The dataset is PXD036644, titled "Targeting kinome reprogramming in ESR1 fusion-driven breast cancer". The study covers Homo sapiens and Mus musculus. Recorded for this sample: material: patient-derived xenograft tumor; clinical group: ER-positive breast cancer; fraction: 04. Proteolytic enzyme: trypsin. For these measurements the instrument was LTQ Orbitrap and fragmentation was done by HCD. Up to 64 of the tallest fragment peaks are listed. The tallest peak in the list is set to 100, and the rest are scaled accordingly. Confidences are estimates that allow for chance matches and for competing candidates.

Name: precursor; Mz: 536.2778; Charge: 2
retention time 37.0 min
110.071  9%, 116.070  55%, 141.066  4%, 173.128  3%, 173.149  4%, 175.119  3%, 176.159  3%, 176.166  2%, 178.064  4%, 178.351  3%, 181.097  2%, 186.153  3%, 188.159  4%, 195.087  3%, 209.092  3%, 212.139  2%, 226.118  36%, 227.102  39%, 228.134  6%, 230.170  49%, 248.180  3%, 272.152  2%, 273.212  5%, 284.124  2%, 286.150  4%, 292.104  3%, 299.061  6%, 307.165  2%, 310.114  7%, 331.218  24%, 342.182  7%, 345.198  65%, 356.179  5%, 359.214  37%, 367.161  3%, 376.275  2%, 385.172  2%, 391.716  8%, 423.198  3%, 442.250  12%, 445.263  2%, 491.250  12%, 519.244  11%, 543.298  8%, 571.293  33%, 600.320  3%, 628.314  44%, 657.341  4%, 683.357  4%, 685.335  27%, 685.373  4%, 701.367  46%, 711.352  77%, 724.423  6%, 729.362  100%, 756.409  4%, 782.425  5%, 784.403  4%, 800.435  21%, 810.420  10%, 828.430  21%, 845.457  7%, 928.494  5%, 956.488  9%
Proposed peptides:
1. [TMT6plex]-DPEGTVQP (very strong, 99%)
Chemical formula: C43[13C]4H75N10[15N]O17 | Backbone bonds with an ion: 7 of 7 | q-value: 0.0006 | Source protein: Cysteine-rich protein 2 (Crip2, Q9DCT8) | Position in protein: 201-208 | Species: Mus musculus | Observed mass: 1070.541 Da
Assignments: 729.362 [b5]; 711.352 [b5-H2O]; 345.198 [b1]; 116.070 [y1]; 230.170 [intact tag]; 701.367 [a5]; 628.314 [b4]; 227.102 [y2-NH3]; 226.118 [y2-H2O]; 571.293 [b3]; 828.430 [b6]; 800.435 [a6]; 442.250 [b2]; 810.420 [b6-H2O]; 956.488 [b7]; 543.298 [a3]; 228.134 [internal VQ]; 928.494 [a7]; 600.320 [a4]; 385.172 [internal PEGT]; 284.124 [internal PEG]